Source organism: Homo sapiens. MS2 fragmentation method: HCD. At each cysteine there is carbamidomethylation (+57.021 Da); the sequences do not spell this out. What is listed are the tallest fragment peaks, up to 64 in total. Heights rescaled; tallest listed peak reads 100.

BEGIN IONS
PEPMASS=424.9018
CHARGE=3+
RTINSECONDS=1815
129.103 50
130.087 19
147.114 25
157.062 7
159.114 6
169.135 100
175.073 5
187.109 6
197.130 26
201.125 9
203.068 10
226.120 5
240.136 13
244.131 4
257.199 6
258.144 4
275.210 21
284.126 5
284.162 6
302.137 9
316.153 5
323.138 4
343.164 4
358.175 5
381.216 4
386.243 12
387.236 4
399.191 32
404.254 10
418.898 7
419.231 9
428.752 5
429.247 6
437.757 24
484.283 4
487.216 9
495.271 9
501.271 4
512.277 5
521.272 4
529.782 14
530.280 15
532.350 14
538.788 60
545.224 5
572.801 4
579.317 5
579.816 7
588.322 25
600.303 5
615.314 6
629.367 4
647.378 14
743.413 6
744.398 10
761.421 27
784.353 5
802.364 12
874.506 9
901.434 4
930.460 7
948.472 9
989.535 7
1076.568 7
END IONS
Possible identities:
#1 PVSDINDKEKK [99%]
Modifications: none
Formula: C54H93N15O20
Monoisotopic mass: 1271.6721 Da
Error: +9.0 ppm
Intensity explained: 87%
Bond coverage: 10 of 10
Source protein: Amidophosphoribosyltransferase (PPAT, Q06203)
Location: 213-223
Organism: Homo sapiens
Observed mass: 1271.684 Da
Order not shown by the fragments: none
Marked peaks: y1-H2O at 129.103, y1-NH3 at 130.087, y1 at 147.114, int VS-CO at 159.114, a2 at 169.135, int SD-CO at 175.073, int VS at 187.109, b2 at 197.130, int SD at 203.068, int DK at 244.131, y2-H2O at 257.199, y2 at 275.210, int VSD-H2O at 284.126, b3 at 284.162, int VSD at 302.137, int SDI at 316.153, int DIN at 343.164, int NDK at 358.175, y6++ at 381.216, y3-H2O at 386.243, b4 at 399.191, y3 at 404.254, parent-H2O+++ at 418.898, parent-NH3+++ at 419.231, y7-H2O++ at 428.752, y7-NH3++ at 429.247, y7++ at 437.757, a5 at 484.283, int NDKE at 487.216, y8++ at 495.271, int DKEK at 501.271, b5 at 512.277, y9-H2O++ at 529.782, y9-NH3++ at 530.280, y4 at 532.350, y9++ at 538.788, y10-H2O++ at 579.317, y10-H2O++ isotope at 579.816, y10++ at 588.322, y5-H2O at 629.367, y5 at 647.378, y6-H2O at 743.413, y6-NH3 at 744.398, y6 at 761.421, y7 at 874.506, y8 at 989.535, y9 at 1076.568